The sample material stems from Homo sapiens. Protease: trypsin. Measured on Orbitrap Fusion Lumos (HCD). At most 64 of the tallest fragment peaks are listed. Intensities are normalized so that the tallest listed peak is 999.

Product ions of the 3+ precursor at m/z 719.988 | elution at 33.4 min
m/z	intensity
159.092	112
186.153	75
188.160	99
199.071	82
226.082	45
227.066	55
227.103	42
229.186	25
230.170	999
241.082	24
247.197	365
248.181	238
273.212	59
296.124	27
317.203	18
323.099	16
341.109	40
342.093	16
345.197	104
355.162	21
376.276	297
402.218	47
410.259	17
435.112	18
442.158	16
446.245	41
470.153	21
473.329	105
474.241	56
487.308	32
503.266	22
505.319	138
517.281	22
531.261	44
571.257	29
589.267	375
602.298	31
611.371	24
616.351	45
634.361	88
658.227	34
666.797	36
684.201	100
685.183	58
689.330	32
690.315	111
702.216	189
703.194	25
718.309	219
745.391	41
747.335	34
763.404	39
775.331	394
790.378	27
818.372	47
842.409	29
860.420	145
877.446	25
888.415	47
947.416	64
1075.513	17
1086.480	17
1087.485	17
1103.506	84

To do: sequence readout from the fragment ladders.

The precursor ion (m/z 719.988, charge 3+) has a neutral mass of 2156.942 Da.

Reading from the C-terminal end, the y series starts at water plus a proton (19.018):
y1 376.276: +357.258 = K(+229.16)
y2 505.319: +129.043 = E
y3 634.361: +129.042 = E
y4 763.404: +129.043 = E
y5 877.446: +114.042 = N
Subtract the last y ion from the whole peptide (MH+): 1280.50 = a stretch of undetermined residues

b ladder as read from the N-terminus, with a proton (1.007) as the base:
b1 345.197: +344.190 = D with the terminal +229.16
b2 474.241: +129.044 = E
b3 589.267: +115.026 = D
b4 718.309: +129.042 = E
b5 775.331: +57.022 = G
b6 888.415: +113.084 = L/I

The complement of y 877.446 lies 393.10 from b 888.415: a stretch of undetermined residues

Sequence with mass gaps: (tmt)-DEDEGL[gap 393.10]NEEEK(tmt). L stands for leucine or isoleucine, which have the same mass.

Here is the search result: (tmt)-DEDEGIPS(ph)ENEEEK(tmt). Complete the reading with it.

The gap of 393.10 is PS(ph)E, calculated 393.094.
Calculated mass 2156.940 Da; observed 2156.942 Da.

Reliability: high
Annotated peaks: 230.17 = cleaved tag | 317.20 = a1 | 345.20 = b1 | 376.28 = y1 | 446.25 = a2 | 474.24 = b2 | 487.31 = y2-H2O | 505.32 = y2 | 571.26 = b3-H2O | 589.27 = b3 | 616.35 = y3-H2O | 634.36 = y3 | 690.32 = a4 | 718.31 = b4 | 745.39 = y4-H2O | 747.34 = a5 | 763.40 = y4 | 775.33 = b5 | 860.42 = y5-NH3 | 877.45 = y5 | 888.42 = b6 | 1075.51 = y7-H3PO4